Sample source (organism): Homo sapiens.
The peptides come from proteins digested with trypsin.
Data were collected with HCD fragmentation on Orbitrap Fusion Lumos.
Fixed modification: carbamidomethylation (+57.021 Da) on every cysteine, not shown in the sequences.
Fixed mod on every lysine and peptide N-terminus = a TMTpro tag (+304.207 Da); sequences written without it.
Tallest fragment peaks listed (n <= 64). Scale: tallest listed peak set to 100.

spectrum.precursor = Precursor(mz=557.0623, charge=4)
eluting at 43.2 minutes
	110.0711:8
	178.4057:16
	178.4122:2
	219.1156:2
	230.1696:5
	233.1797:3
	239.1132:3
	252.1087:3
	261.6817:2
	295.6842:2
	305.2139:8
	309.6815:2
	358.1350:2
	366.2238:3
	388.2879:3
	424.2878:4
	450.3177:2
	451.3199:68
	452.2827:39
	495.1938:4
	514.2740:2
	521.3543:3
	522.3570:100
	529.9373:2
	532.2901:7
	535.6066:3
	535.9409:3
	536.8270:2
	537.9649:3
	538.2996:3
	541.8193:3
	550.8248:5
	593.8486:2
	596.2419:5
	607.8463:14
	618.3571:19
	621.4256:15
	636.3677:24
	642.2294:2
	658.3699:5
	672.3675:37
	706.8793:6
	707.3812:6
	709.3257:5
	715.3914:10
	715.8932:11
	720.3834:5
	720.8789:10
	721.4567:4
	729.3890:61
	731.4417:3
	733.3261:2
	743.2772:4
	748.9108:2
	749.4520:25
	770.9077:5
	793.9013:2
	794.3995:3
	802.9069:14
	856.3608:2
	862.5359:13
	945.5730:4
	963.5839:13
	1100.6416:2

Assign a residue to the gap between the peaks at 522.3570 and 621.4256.
For a gap of 99.0686, the match is valine (V), with residue mass 99.0684.

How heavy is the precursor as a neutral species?
2224.220 Da, obtained as 4 × (m/z − 1.00728).

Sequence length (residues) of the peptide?
Length: 14 residues.

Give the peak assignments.
  451.3199 y1 +K
  522.3570 y2 +A
  261.6817 y2(2+)
  621.4256 y3 +V
  452.2827 b1 +F
  636.3677 b3 +PS
  749.4520 b4 +L
  862.5359 b5 +L
  963.5839 b6 +T
  1100.6416 b7 +H
  550.8248 b7(2+)
  607.8463 b8(2+) +N
  672.3675 b9(2+) +E
  729.3890 b10(2+) +N
  802.9069 b11(2+) +M(+15.99)
  618.3571 b3-H2O
  731.4417 b4-H2O
  945.5730 b6-H2O
  541.8193 b7-H2O(2+)
  720.3834 b10-H2O(2+)
  720.8789 b10-NH3(2+)
  793.9013 b11-H2O(2+)
  794.3995 b11-NH3(2+)
  424.2878 a1
  721.4567 a4
  239.1132 TH internal
  252.1087 HN internal
  358.1350 NEN internal
  495.1938 HNEN internal
  110.0711 imm(H)
  305.2139 tag ion

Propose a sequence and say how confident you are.
  FPSLLTHNENM(+15.99)VAK [firm, 99%]